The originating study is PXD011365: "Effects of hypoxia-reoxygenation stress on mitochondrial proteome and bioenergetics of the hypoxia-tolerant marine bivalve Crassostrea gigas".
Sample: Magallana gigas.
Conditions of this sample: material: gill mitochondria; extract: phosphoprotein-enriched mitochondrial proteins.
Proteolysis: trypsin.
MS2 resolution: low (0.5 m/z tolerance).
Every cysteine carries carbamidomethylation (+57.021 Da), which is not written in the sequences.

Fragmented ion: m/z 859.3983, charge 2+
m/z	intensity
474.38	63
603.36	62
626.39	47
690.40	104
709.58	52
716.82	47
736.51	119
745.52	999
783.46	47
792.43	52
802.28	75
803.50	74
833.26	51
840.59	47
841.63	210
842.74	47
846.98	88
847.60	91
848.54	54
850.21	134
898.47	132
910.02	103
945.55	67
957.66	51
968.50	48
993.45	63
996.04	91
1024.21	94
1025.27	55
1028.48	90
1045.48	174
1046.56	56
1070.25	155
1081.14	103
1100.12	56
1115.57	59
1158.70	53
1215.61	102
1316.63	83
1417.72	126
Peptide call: DLPDSEEELSEWLR - probable; else NWTTGLFDCFTDIK - outside chance
Mods: none
Monoisotopic mass: 1716.7843 Da
Error: -1.3 ppm
Intensity explained: 40%
Order taken from the database: D1-L2, P3-E8, W12-R14
Fragment matches, assuming the first: 474.38 -> y(3), 603.36 -> y(4), 690.40 -> y(5), 803.50 -> y(6), 745.52 -> y(12)^2, 1028.48 -> b(9), 1115.57 -> b(10), 736.51 -> y(12)-H2O^2, 850.21 -> parent-H2O^2